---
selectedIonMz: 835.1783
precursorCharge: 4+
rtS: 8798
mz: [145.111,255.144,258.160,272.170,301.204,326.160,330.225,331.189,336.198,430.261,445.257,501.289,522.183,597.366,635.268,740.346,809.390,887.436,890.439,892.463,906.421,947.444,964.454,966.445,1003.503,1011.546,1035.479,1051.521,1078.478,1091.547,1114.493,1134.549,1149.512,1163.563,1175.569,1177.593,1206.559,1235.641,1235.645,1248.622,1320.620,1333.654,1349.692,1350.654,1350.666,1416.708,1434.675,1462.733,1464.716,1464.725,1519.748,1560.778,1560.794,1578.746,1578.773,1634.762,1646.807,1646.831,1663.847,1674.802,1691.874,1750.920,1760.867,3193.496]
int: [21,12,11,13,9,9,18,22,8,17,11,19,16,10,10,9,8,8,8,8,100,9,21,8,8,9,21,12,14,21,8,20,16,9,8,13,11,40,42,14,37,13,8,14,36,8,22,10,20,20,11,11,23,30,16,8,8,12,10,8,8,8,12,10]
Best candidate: (+144.10)-WVAPVRGEYFDNISPINGK(+144.10)PFC(+45.99)QIPR
Estimated confidence: 90%
Monoisotopic mass: 3336.7144 Da
Error: -9.1 ppm
Matched intensity: 35%
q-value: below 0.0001
Protein: Aldehyde dehydrogenase (DN052_15155, A0A2W1KBF7)
Protein positions: 27-52
Protein's organism: Acidithiobacillus ferrooxidans
Precursor neutral mass: 3336.684 Da
Fragment matches: 255.144 (y(2)-NH3) | 272.170 (y(2)) | 331.189 (b(1)) | 430.261 (b(2)) | 501.289 (b(3)) | 522.183 (internal PFC(+45.99)Q) | 635.268 (internal PFC(+45.99)QI) | 809.390 (y(6)) | 906.421 (y(7)) | 1235.645 (y(9)) | 1349.692 (b(10)) | 1464.725 (b(11)) | 1560.778 (b(12)-H2O) | 1578.773 (b(12)) | 1646.831 (y(13)) | 1674.802 (b(13)-NH3) | 1691.874 (b(13)) | 1760.867 (b(14)-H2O)

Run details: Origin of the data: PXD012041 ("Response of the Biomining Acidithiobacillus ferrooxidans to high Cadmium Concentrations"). Organism of origin: Acidithiobacillus ferrooxidans ATCC 53993. Experimental condition: strain: ATCC 53993; material: cells; itraq mix: control (114), adapted to 100 mM CdSO4 (115), 60 min shock in 75 mM CdSO4 (116). Proteins were proteolysed with trypsin. The instrument was TripleTOF 5600.